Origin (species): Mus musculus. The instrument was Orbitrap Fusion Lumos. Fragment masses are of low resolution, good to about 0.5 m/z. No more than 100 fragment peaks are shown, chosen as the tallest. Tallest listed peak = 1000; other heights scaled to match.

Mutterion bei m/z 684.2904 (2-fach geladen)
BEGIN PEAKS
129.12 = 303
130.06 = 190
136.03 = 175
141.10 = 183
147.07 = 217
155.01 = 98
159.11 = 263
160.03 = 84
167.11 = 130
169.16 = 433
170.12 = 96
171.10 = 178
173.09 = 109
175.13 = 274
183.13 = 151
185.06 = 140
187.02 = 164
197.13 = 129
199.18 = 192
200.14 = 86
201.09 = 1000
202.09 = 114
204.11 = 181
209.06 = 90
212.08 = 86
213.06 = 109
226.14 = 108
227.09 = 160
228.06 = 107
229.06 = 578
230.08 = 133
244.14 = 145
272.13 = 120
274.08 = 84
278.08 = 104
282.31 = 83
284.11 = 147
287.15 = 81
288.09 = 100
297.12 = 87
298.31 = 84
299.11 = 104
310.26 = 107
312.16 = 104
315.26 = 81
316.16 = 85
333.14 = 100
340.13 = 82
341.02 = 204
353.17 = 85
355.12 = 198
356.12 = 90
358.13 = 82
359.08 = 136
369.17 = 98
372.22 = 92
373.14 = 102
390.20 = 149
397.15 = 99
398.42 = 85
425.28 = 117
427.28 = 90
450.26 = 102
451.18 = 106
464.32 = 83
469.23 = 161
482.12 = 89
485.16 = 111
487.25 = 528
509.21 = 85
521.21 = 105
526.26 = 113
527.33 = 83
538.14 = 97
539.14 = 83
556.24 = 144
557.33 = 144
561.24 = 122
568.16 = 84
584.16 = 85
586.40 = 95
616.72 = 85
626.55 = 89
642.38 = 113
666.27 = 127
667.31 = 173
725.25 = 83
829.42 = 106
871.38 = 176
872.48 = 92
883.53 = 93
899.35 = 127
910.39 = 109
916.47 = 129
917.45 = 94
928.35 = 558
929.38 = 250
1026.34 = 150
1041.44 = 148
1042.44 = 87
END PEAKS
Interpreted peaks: 201.09: a2 | 229.06: b2 | 928.35: y10-H3PO4 | 487.25: y5 | 129.12: y1-H2O | 929.38: y10-H3PO4 isotope | 147.07: y1 | 204.11: y2 | 871.38: y9-H3PO4 | 469.23: y5-H2O | 1026.34: y10 | 390.20: y4 | 1041.44: y11-H3PO4 | 556.24: y6-H3PO4 | 373.14: y4-NH3 | 333.14: y3 | 872.48: y9-H3PO4 isotope | 1042.44: y11-H3PO4 isotope | 316.16: y3-NH3
Leading candidate: DLLGGEES(ph)PGEGK (high)
Modified residues: phosphorylation on S8 | Chemical formula: C53H87N14O26P | Error: +0.7 ppm | Explained intensity: 34% | Bonds covered: 7 of 12 | From protein: Cerebellar degeneration-related protein 2-like (Cdr2l, A2A6T1) | Position in protein: 400-412 | Order not shown by the fragments: D1-L2, G4-S8